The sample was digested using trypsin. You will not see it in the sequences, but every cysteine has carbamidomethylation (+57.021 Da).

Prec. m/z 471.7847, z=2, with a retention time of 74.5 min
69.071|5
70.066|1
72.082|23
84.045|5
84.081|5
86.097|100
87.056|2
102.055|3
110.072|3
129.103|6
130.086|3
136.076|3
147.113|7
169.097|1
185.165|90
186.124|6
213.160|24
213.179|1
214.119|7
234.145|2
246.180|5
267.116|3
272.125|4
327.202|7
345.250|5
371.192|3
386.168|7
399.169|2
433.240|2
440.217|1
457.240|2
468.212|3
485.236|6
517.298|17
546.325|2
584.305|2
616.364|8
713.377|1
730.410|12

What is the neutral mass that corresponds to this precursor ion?
941.555 Da; that is (m/z − 1.00728) times 2.

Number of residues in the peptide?
The peptide is 9 residues long.

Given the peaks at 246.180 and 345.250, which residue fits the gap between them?
The residue mass of valine (V) is 99.068, which matches the gap of 99.070.

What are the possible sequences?
IVNVGDVVK [high, 99%]

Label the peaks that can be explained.
72.082 = imm(V), 84.081 = imm(K-NH3), 86.097 = imm(L/I), 87.056 = imm(N), 129.103 = y1-H2O, 130.086 = y1-NH3, 147.113 = y1, 185.165 = a2, 186.124 = internal VN-CO, 213.160 = b2, 214.119 = internal VN, 246.180 = y2, 272.125 = internal VGD, 327.202 = b3, 345.250 = y3, 371.192 = internal VGDV, 386.168 = internal NVGD, 517.298 = y5, 616.364 = y6, 713.377 = y7-NH3, 730.410 = y7

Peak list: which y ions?
y1, y2, y3, y5, y6 and y7.

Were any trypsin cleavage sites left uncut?
Missed cleavages: none.

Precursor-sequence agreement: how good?
Theory gives m/z 471.7846; the error is then +0.3 ppm.